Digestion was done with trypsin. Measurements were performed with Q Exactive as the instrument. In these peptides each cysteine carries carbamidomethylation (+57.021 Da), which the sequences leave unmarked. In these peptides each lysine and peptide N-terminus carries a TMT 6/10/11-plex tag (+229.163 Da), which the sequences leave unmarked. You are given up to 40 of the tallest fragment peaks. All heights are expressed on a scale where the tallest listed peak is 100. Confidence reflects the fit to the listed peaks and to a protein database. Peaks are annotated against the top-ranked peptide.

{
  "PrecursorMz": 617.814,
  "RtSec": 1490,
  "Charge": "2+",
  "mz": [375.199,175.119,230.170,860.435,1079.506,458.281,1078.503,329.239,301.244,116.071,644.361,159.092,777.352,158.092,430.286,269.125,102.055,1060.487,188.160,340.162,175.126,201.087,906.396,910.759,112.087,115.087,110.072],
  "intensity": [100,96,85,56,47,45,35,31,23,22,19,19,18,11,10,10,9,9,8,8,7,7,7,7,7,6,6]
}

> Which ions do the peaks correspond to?
175.119 y(1)
375.199 y(3)
777.352 y(6)
906.396 y(7)
329.239 b(1)
458.281 b(2)
644.361 b(3)
860.435 b(5)
158.092 y(1)-NH3
301.244 a(1)
430.286 a(2)
201.087 internal-AE
102.055 Imm-E
112.087 Imm-R-NH3
159.092 Imm-W
230.170 whole tag

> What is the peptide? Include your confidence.
VEWTDAER - near certain

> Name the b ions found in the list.
b1, b2, b3 and b5.

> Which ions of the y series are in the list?
y1, y3, y6 and y7.

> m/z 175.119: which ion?
m/z 175.119 is y(1): the last residue (R), charge 1+.

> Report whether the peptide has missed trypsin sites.
None were missed.